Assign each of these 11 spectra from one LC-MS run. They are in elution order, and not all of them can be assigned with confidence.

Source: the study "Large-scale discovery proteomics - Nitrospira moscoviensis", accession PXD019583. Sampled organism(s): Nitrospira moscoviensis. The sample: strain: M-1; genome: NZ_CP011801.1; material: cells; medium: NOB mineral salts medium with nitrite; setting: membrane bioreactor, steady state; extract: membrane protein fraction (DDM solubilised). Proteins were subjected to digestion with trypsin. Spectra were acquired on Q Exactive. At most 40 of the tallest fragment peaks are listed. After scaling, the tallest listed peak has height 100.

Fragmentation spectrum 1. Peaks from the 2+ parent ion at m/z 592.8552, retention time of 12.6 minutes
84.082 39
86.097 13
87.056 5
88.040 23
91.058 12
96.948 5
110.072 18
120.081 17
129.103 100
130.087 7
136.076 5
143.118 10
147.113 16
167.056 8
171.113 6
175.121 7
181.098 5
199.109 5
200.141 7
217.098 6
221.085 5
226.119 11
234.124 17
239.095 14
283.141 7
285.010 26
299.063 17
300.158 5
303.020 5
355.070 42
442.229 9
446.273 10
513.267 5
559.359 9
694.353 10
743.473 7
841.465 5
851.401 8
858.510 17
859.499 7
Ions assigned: {"y(1) +K": 147.113, "y(4) +GNK": 446.273, "y(5) +L": 559.359, "y(7) +AI": 743.473, "y(8) +D": 858.510, "b(2) +[+27.9949]-VA": 199.109, "b(4) +KD": 442.229, "b(5) +A": 513.267, "y(1)-H2O": 129.103, "y(1)-NH3": 130.087, "b(2)-H2O": 181.098, "a(2)": 171.113, "int(DAI)": 300.158, "imm K-NH3": 84.082, "imm L/I": 86.097, "imm N": 87.056, "imm D": 88.040}
Possible peptides:
1. [+27.9949]-VAKDAILGNKK (high, 85%)
Matched intensity: 51%

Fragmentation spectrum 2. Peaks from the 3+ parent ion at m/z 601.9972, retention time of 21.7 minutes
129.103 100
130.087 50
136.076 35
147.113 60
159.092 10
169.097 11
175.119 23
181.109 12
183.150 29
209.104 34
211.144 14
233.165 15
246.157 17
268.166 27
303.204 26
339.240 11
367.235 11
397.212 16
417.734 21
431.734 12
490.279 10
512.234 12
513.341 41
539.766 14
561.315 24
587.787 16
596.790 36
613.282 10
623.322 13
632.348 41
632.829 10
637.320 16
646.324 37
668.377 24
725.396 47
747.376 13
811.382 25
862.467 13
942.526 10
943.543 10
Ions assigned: {"y(1) +K": 147.113, "y(3) +GV": 303.204, "y(5) +PI": 513.341, "y(9)": 942.526, "b(5)": 668.377, "b(6) +G": 725.396, "b(7)++ +H": 431.734, "b(9)++ +TD": 539.766, "b(10)++ +N": 596.790, "b(11)++ +V": 646.324, "y(1)-H2O": 129.103, "y(1)-NH3": 130.087, "b(10)-H2O++": 587.787, "b(11)-H2O++": 637.320, "int(PI-CO)": 183.150, "int(PI)": 211.144, "int(PIG)": 268.166, "int(VPIG)": 367.235}
Possible peptides:
1. [+27.9949]-QIRIEGHTDNVPIGVK (high, 85%)
Matched intensity: 60%

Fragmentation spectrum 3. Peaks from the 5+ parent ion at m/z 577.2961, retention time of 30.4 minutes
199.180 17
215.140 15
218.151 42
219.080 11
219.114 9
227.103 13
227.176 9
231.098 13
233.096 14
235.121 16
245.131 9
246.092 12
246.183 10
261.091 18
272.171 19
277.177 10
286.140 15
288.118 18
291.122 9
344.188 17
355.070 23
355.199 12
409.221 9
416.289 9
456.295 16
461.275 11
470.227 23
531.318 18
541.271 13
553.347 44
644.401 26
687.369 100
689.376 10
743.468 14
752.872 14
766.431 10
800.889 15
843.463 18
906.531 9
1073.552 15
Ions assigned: {"y(2) +AK": 218.151, "y(4) +KD": 461.275, "y(6) +PE": 687.369, "y(6)++": 344.188, "y(8) +GV": 843.463, "y(10) +TE": 1073.552, "b(3) +GGM": 246.092, "int(EGV)": 286.140, "int(TEG)": 288.118, "int(PEK)": 355.199, "int(PEKD)": 470.227}
Possible peptides:
1. GGMEALDDPHIKLVSMITEGVPEKDAK with an M+2 precursor (low, 60%)

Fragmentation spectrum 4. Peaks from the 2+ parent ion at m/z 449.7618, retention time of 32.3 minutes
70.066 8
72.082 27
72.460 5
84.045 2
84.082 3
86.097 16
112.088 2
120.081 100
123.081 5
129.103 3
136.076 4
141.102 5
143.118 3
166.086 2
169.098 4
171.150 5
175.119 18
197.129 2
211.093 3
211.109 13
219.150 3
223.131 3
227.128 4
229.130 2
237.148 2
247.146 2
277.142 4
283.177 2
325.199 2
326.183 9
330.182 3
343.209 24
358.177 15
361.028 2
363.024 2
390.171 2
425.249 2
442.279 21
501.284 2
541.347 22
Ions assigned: {"y(1) +R": 175.119, "y(3) +PA": 343.209, "y(4) +V": 442.279, "y(5) +V": 541.347, "b(2) +IN[-17.0265]": 211.109, "b(3) +F": 358.177, "y(2)-NH3": 229.130, "y(3)-H2O": 325.199, "y(3)-NH3": 326.183, "y(4)-NH3": 425.249, "a(3)": 330.182, "int(PA-CO)": 141.102, "int(PA)": 169.098, "int(VP)": 197.129, "int(FV-CO)": 219.150, "int(FV)": 247.146, "imm P": 70.066, "imm V": 72.082, "imm L/I": 86.097, "imm R-NH3": 112.088, "imm F": 120.081}
Possible peptides:
1. IN[-17.0265]FVVPAR (moderate, 70%)

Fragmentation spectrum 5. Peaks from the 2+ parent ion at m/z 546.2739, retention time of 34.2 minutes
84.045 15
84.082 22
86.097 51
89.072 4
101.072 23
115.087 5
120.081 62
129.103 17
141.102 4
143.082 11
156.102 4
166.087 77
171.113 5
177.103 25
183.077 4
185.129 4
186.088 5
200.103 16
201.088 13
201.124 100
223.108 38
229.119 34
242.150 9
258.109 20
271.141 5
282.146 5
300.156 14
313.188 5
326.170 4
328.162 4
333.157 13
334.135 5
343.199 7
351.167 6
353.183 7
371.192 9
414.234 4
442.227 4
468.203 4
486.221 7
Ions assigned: {"y(1) +F": 166.087, "y(2) +G": 223.108, "y(3) +Q": 351.167, "b(2) +DI": 229.119, "b(3) +A": 300.156, "b(5) +EG": 486.221, "y(3)-H2O": 333.157, "b(3)-H2O": 282.146, "a(2)": 201.124, "int(AA-CO)": 115.087, "int(AA)": 143.082, "int(GL)": 171.113, "int(AE-H2O)": 183.077, "int(IA)": 185.129, "int(QG)": 186.088, "int(AQ)": 200.103, "int(AE)": 201.088, "int(GLA)": 242.150, "int(AEG)": 258.109, "int(AAQ)": 271.141, "int(GLAA)": 313.188, "int(AAQG)": 328.162, "int(IAEG)": 371.192, "imm E-H2O": 84.045, "imm L/I": 86.097, "imm Q": 101.072, "imm F": 120.081}
Possible peptides:
1. DIAEGLAAQGF (very high, 99%)
Matched intensity: 83%

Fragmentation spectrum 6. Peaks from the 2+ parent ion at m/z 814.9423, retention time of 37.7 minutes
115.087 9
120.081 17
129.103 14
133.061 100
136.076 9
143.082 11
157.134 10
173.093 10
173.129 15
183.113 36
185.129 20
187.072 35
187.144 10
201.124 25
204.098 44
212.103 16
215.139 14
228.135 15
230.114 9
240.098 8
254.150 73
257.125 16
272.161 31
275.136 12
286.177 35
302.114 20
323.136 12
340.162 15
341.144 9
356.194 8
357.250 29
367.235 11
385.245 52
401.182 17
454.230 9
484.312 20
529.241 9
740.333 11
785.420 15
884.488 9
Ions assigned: {"y(1) +N": 133.061, "y(2) +A": 204.098, "y(3) +A": 275.136, "b(2) +VT": 201.124, "b(3) +A": 272.161, "b(4) +L": 385.245, "b(5) +V": 484.312, "b(7) +N[+0.9840]W": 785.420, "b(8) +V": 884.488, "y(2)-NH3": 187.072, "y(3)-H2O": 257.125, "b(2)-H2O": 183.113, "b(3)-H2O": 254.150, "b(4)-H2O": 367.235, "a(2)": 173.129, "a(4)": 357.250, "int(AA-CO)": 115.087, "int(AA)": 143.082, "int(AL-CO)": 157.134, "int(TA)": 173.093, "int(AL)": 185.129, "int(TL-CO)": 187.144, "int(QT-H2O)": 212.103, "int(TL)": 215.139, "int(VQ)": 228.135, "int(QT)": 230.114, "int(TAL)": 286.177, "int(N[+0.9840]W)": 302.114, "int(VQQ)": 356.194, "int(VN[+0.9840]W)": 401.182, "int(N[+0.9840]WVQ)": 529.241}
Possible peptides:
1. VTALVN[+0.9840]WVQQTLAAN (high, 95%)
Matched intensity: 88%

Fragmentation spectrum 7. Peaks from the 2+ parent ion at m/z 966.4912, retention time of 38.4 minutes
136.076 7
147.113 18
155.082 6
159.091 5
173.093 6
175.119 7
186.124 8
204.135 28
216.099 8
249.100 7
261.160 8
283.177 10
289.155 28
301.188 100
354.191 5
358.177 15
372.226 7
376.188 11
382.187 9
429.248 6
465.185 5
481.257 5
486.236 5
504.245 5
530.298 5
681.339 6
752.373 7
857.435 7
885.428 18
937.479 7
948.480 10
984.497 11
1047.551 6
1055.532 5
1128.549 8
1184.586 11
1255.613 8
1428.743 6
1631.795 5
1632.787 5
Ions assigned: {"y(1) +K": 147.113, "y(2) +G": 204.135, "y(3) +P": 301.188, "y(4) +A": 372.226, "y(5) +G": 429.248, "y(6) +T": 530.298, "y(10)": 948.480, "y(11) +V": 1047.551, "y(14) +PFH": 1428.743, "b(2) +[+27.9949]-FL": 289.155, "b(3) +S": 376.188, "b(4) +Q": 504.245, "b(7) +PFH": 885.428, "b(8) +V": 984.497, "b(9) +A": 1055.532, "b(10) +E": 1184.586, "b(11) +A": 1255.613, "b(13)++ +FT": 752.373, "b(15) +GA": 1631.795, "y(2)-H2O": 186.124, "y(3)-H2O": 283.177, "b(3)-H2O": 358.177, "b(4)-H2O": 486.236, "a(2)": 261.160, "a(7)": 857.435, "int(PG)": 155.082, "int(SQ)": 216.099, "int(PFH)": 382.187, "int(PFHV)": 481.257, "int(PFHVAE)": 681.339, "b(15) isotope": 1632.787}
Possible peptides:
1. [+27.9949]-FLSQPFHVAEAFTGAPGK (moderate, 75%)

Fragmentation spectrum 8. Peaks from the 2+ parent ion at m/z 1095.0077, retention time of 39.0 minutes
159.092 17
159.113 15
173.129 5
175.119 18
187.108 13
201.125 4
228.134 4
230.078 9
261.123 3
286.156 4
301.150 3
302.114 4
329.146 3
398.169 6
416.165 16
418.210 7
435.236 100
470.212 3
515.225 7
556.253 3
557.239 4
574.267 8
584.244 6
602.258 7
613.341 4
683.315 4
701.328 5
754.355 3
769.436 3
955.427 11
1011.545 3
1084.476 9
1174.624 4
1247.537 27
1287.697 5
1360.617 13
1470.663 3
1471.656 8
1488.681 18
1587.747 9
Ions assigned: {"y(1) +R": 175.119, "y(3) +PY": 435.236, "y(6) +FGD": 754.355, "y(8) +SN": 955.427, "y(9) +E": 1084.476, "y(10) +Y": 1247.537, "y(11) +I": 1360.617, "y(12) +Q": 1488.681, "y(13) +V": 1587.747, "b(2) +SV": 187.108, "b(3) +N": 301.150, "b(5) +DW": 602.258, "b(6) +V": 701.328, "y(3)-NH3": 418.210, "y(12)-H2O": 1470.663, "y(12)-NH3": 1471.656, "b(4)-H2O": 398.169, "b(5)-H2O": 584.244, "b(6)-H2O": 683.315, "a(2)": 159.113, "a(5)": 574.267, "int(VQ)": 228.134, "int(ND)": 230.078, "int(PY)": 261.123, "int(WV)": 286.156, "int(DW)": 302.114, "int(VND)": 329.146, "int(VNDW)": 515.225, "imm W": 159.092}
Possible peptides:
1. SVNDWVQIYESNFGDPYR (very high, 99%)
Matched intensity: 86%

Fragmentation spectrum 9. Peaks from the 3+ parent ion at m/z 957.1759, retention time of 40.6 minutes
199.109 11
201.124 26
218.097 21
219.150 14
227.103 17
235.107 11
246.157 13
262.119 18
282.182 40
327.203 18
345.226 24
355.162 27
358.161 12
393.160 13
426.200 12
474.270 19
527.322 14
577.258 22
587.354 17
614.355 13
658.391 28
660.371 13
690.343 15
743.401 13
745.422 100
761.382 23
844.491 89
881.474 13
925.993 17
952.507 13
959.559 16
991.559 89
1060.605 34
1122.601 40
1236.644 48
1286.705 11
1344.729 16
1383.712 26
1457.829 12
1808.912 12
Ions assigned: {"y(2) +AR": 246.157, "y(3) +V": 345.226, "y(4) +E": 474.270, "y(5) +L": 587.354, "y(6) +A": 658.391, "y(7) +S": 745.422, "y(8) +V": 844.491, "y(9) +F": 991.559, "y(10) +M": 1122.601, "y(11) +N": 1236.644, "y(12) +F": 1383.712, "y(16)": 1808.912, "b(2) +IS": 201.124, "b(9)": 959.559, "b(10) +T": 1060.605, "b(12) +PE": 1286.705, "b(14)++ +QA": 743.401, "b(3)-H2O": 282.182, "int(PT)": 199.109, "int(PE)": 227.103, "int(FS)": 235.107, "int(FN)": 262.119, "int(PTK)": 327.203, "int(PEQ)": 355.162, "int(FNM)": 393.160, "int(PEQA)": 426.200, "int(PTKVT)": 527.322}
Possible peptides:
1. ISVFSPTKVTPEQAFNMFVSALEVAR with an M+1 precursor (very high, 99%)
Matched intensity: 80%

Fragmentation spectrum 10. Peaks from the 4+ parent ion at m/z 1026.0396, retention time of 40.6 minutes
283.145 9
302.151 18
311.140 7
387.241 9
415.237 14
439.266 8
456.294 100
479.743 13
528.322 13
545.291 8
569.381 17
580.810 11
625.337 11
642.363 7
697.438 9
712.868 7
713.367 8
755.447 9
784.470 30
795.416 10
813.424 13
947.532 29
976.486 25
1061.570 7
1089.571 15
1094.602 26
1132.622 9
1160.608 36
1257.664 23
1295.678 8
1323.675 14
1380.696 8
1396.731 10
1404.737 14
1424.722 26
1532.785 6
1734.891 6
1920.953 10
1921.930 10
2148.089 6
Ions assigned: {"y(4)": 456.294, "y(5) +I": 569.381, "y(6) +Q": 697.438, "y(7) +S": 784.470, "y(8) +Y": 947.532, "y(9) +F": 1094.602, "y(10) +Y": 1257.664, "y(11) +F": 1404.737, "y(12) +Q": 1532.785, "y(14) +TT": 1734.891, "y(16) +GE": 1920.953, "y(18) +NL": 2148.089, "b(6)": 625.337, "b(8) +ST": 813.424, "b(9) +Y": 976.486, "b(10) +L": 1089.571, "b(10)++": 545.291, "b(11) +A": 1160.608, "b(11)++": 580.810, "b(12) +Y": 1323.675, "b(13) +T": 1424.722, "b(13)++": 712.868, "y(4)-NH3": 439.266, "b(8)-H2O": 795.416, "b(9)-H2O++": 479.743, "a(10)": 1061.570, "a(11)": 1132.622, "a(12)": 1295.678, "a(13)": 1396.731, "int(FY-CO)": 283.145, "int(PGF)": 302.151, "int(FY)": 311.140, "int(PGFL)": 415.237, "int(PGFLI)": 528.322, "int(PGFLIN)": 642.363, "b(13)++ isotope": 713.367}
Possible peptides:
1. RVPNTGSTYLAYTPGFLINLGETTQFYFYSQIPIAR with an M+2 precursor (high, 95%)
Matched intensity: 94%

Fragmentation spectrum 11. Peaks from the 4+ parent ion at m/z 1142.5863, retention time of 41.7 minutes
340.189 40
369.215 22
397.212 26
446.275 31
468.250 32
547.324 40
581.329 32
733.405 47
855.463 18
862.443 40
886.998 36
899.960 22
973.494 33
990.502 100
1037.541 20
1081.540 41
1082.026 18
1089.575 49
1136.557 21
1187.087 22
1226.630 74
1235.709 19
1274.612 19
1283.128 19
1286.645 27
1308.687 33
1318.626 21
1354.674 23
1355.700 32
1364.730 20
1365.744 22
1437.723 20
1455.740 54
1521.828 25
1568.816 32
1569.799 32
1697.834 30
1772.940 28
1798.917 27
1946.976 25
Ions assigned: {"y(4)": 446.275, "y(5) +T": 547.324, "y(6) +W": 733.405, "y(7) +E": 862.443, "y(8) +Q": 990.502, "y(9) +V": 1089.575, "y(10) +H": 1226.630, "y(11) +Q": 1354.674, "y(12) +T": 1455.740, "y(13) +L": 1568.816, "y(14) +E": 1697.834, "y(15) +T": 1798.917, "y(15)++": 899.960, "y(16)++ +F": 973.494, "y(18)++ +SQ[+0.9840]": 1081.540, "y(21)++ +QM[+15.9949]Q": 1283.128, "y(22)++ +A": 1318.626, "b(5)": 468.250, "b(6) +I": 581.329, "y(12)-H2O": 1437.723, "y(19)-H2O++": 1136.557, "y(21)-NH3++": 1274.612, "int(PEI)": 340.189, "int(IGPE)": 397.212}
Possible peptides:
1. AIGPEILEDLVRLEGVNLAQM[+15.9949]QSQ[+0.9840]FTELTQHVQEWTSLAR (low, 50%)
2. AIGPEILEDLVRLEGVNLAQ[+0.9840]M[+15.9949]QSQFTELTQHVQEWTSLAR (very low, 15%)
3. AIGPEILEDLVRLEGVNLAQM[+15.9949]Q[+0.9840]SQFTELTQHVQEWTSLAR (very low, 15%)
4. AIGPEILEDLVRLEGVN[+0.9840]LAQM[+15.9949]QSQFTELTQHVQEWTSLAR (very low, 5%)